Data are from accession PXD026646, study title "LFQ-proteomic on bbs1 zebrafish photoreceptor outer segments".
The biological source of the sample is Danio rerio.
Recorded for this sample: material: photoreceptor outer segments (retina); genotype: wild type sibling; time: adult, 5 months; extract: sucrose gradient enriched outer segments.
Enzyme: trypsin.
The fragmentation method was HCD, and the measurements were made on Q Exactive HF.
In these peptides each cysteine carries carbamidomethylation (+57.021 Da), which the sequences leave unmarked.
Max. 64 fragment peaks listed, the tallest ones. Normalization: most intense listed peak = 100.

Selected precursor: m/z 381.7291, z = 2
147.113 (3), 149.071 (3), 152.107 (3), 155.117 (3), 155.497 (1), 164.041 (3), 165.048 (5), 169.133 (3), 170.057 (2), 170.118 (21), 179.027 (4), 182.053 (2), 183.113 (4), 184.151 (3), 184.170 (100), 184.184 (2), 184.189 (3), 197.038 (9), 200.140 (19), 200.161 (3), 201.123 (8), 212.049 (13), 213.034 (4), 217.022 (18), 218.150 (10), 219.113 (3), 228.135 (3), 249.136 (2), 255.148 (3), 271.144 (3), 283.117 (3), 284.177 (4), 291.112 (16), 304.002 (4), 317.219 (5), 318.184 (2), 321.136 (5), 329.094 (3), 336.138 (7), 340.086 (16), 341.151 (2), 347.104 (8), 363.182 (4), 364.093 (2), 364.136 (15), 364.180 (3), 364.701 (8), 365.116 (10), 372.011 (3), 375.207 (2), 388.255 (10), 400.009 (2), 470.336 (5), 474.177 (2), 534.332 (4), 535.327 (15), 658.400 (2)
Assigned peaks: {"y1": 147.113, "y2": 218.150, "y3": 317.219, "y4": 388.255, "y5": 535.327, "b2": 228.135, "b3": 375.207, "y2-NH3": 201.123, "a2": 200.140}
Shortlist:
#1 NLFAVAK (98%)
Formula: C36H59N9O9 | Calculated monoisotopic mass: 761.4436 Da | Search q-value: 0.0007 | Protein: Synaptic vesicle membrane protein VAT-1 homolog (vat1, Q8JFV8) | Residues: 319-325 | Organism: Danio rerio | Measured neutral mass: 761.444 Da | Order not fixed by the main ion series: N1-L2